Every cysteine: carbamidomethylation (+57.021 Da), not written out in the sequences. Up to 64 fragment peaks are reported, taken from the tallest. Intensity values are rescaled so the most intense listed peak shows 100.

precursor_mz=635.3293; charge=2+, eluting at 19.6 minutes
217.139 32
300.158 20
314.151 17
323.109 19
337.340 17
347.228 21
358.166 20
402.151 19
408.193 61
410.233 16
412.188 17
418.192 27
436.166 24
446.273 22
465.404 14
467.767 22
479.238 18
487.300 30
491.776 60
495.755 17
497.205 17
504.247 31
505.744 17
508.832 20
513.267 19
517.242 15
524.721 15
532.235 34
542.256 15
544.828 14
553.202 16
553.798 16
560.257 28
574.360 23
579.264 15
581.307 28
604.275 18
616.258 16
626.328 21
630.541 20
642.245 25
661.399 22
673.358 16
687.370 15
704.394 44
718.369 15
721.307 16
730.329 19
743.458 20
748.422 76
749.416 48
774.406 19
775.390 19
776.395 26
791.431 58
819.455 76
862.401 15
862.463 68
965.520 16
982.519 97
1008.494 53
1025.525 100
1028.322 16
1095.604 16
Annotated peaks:
574.360: y5
661.399: y6 +S
748.422: y7 +S
862.463: y8 +N
1025.525: y9 +Y
513.267: y9 2+
408.193: b3 +LMY
1008.494: y9-NH3
217.139: a2
626.328: p-H2O 2+
Sequence: LMYNSSNTVLK
Confidence in the match: 0.99
PTMs: none; Monoisotopic mass: 1268.6435 Da; Matched intensity: 27%; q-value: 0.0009

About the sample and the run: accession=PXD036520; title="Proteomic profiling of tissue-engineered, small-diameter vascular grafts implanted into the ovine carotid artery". This one is from Ovis aries. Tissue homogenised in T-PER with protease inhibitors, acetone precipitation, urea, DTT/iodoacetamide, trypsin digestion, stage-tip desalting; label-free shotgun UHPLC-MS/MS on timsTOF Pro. The proteins had been digested by trypsin. MS instrument: timsTOF Pro.